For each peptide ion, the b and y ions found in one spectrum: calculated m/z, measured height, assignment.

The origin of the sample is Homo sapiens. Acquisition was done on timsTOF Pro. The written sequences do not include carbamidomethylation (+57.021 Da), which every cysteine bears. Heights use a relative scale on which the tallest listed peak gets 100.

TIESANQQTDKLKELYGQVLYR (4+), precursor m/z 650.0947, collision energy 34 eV
215.139 = 83.45% = b2;
506.285 = 84.18% = y8++;
550.335 = 30.93% = y4;
634.854 = 14.39% = y10++;
678.393 = 12.95% = y5;
735.415 = 60.45% = y6;
755.443 = 74.12% = y12++;
812.956 = 66.21% = y13++;
898.478 = 100.00% = y7;
927.510 = 77.00% = y15++;
991.539 = 47.49% = y16++;
1011.562 = 52.54% = y8;
1048.560 = 66.89% = y17++;
1140.605 = 35.25% = y9

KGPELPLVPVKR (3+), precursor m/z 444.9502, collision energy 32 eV
303.214 = 76.90% = y2;
368.224 = 62.40% = b7++;
402.282 = 88.04% = y3;
412.219 = 38.45% = b4;
499.335 = 58.98% = y4;
525.303 = 40.16% = b5;
598.404 = 65.82% = y5;
622.356 = 93.99% = b6;
735.440 = 94.87% = b7;
808.540 = 55.57% = y7;
834.508 = 100.00% = b8

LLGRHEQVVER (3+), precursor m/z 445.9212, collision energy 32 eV
403.230 = 53.96% = y3;
440.298 = 37.65% = b4;
502.298 = 100.00% = y4;
526.783 = 79.79% = y8++;
555.294 = 42.14% = y9++;
577.357 = 67.43% = b5;
611.836 = 55.08% = y10++;
630.357 = 62.35% = y5;
759.400 = 35.40% = y6;
896.458 = 6.18% = y7

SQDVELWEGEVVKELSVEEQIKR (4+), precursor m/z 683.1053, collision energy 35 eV
216.098 = 23.84% = b2;
303.214 = 23.25% = y2;
331.125 = 17.74% = b3;
416.298 = 37.50% = y3;
430.193 = 45.34% = b4;
451.259 = 51.17% = y7++;
494.775 = 28.20% = y8++;
544.357 = 25.29% = y4;
551.317 = 38.96% = y9++;
559.236 = 43.90% = b5;
615.838 = 20.35% = y10++;
672.320 = 13.66% = b6;
673.399 = 38.38% = y5;
679.886 = 100.00% = y11++;
729.420 = 27.91% = y12++;
778.954 = 16.28% = y13++;
802.442 = 38.96% = y6;
843.475 = 18.60% = y14++;
858.399 = 12.21% = b7;
871.986 = 42.16% = y15++;
901.510 = 20.06% = y7;
936.507 = 29.66% = y16++;
988.542 = 30.22% = y8;
1029.547 = 63.67% = y17++;
1086.089 = 33.42% = y18++;
1101.626 = 22.09% = y9;
1150.610 = 32.84% = y19++;
1230.669 = 21.22% = y10;
1358.764 = 14.25% = y11;
1457.832 = 7.56% = y12

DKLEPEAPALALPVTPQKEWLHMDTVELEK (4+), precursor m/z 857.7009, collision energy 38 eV
389.239 = 61.91% = y3;
486.256 = 60.01% = b4;
532.785 = 79.05% = b10++;
568.303 = 94.29% = b11++;
617.350 = 93.31% = y5;
783.388 = 39.99% = b7;
833.425 = 32.37% = y7;
880.441 = 17.14% = b8;
941.972 = 54.30% = y15++;
951.478 = 100.00% = b9;
964.466 = 73.34% = y8;
992.496 = 64.75% = y16++;
1042.030 = 54.30% = y17++;
1064.562 = 39.99% = b10;
1090.556 = 79.98% = y18++;
1135.599 = 63.82% = b11;
1147.099 = 95.21% = y19++;
1182.617 = 76.17% = y20++;
1214.609 = 49.51% = y10;
1248.683 = 64.75% = b12

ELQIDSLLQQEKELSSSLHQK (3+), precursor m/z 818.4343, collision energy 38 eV
243.134 = 32.25% = b2;
371.193 = 40.33% = b3;
393.709 = 70.41% = y7++;
412.230 = 100.00% = y3;
484.277 = 23.12% = b4;
525.314 = 45.17% = y4;
599.304 = 49.46% = b5;
612.346 = 31.71% = y5;
686.336 = 34.40% = b6;
699.378 = 26.88% = y6;
771.400 = 34.94% = y13++;
777.904 = 58.06% = b13++;
786.410 = 62.35% = y7;
827.942 = 69.87% = y14++;
834.446 = 37.08% = b14++;
884.484 = 37.65% = y15++;
899.495 = 34.40% = y8;
928.000 = 38.18% = y16++;
985.513 = 88.18% = y17++;
1028.537 = 77.44% = y9;
1042.055 = 35.47% = y18++;
1090.066 = 36.55% = b19++;
1106.084 = 32.79% = y19++;
1156.632 = 21.51% = y10;
1168.621 = 10.22% = b10

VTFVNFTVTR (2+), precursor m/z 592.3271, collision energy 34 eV
276.167 = 37.45% = y2;
348.192 = 24.65% = b3;
375.235 = 36.50% = y3;
476.283 = 35.08% = y4;
623.351 = 27.95% = y5;
737.394 = 52.59% = y6;
836.462 = 50.73% = y7;
983.531 = 100.00% = y8;
1084.579 = 17.54% = y9

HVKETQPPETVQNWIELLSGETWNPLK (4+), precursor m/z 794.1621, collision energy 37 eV
357.250 = 43.80% = y3;
459.246 = 49.63% = b8++;
471.293 = 48.17% = y4;
574.291 = 78.12% = b10++;
595.320 = 51.81% = b5;
657.372 = 47.44% = y5;
687.854 = 94.87% = b12++;
723.378 = 37.23% = b6;
744.876 = 100.00% = b13++;
758.420 = 43.07% = y6;
820.431 = 28.47% = b7;
837.915 = 54.74% = b14++;
887.462 = 27.73% = y7;
917.484 = 35.77% = b8;
944.484 = 39.40% = y8;
958.979 = 24.08% = b16++;
1031.516 = 16.06% = y9;
1046.526 = 43.07% = b9;
1072.063 = 49.63% = b18++;
1144.600 = 41.60% = y10;
1257.684 = 50.34% = y11;
1386.726 = 43.07% = y12;
1499.810 = 35.77% = y13